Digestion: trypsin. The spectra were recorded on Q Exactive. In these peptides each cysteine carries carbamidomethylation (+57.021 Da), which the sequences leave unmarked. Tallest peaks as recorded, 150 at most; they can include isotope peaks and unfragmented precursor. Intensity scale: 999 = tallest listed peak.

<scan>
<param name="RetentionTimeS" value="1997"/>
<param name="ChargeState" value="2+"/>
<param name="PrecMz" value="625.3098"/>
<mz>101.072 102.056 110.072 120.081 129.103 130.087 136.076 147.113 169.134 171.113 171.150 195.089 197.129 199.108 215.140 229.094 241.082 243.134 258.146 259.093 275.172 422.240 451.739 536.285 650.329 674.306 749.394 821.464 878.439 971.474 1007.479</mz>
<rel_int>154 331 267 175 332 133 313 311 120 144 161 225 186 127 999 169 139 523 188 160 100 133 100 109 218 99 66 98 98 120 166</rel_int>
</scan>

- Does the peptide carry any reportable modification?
  No modification to report.

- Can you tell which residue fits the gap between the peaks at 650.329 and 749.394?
  Here the gap is 99.065, a match for valine (V) with its residue mass of 99.068.

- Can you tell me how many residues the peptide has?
  The peptide is 10 residues long.

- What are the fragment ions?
  Imm-Q 101.072
Imm-E 102.056
Imm-F 120.081
y1-H2O 129.103
y1-NH3 130.087
y1 147.113
a2 215.140
int(NN) 229.094
int(EE-H2O) 241.082
b2 243.134
y2-NH3 258.146
int(EE) 259.093
y2 275.172
y3 422.240
y4 536.285
y5 650.329
y6 749.394
y7 878.439
y8 1007.479

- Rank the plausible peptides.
    LEEEVNNFQK (confidence 99%)

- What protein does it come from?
  Septin (SEPTIN11, A0A3Q2HFZ4), residues 397 to 406; it is shared, with other genes numbering 1.

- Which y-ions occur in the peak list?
  y1, y2, y3, y4, y5, y6, y7 and y8.

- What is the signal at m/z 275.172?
  For m/z 275.172, the assignment is y2: the last 2 residues (QK), charge 1+.

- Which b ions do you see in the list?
  b2.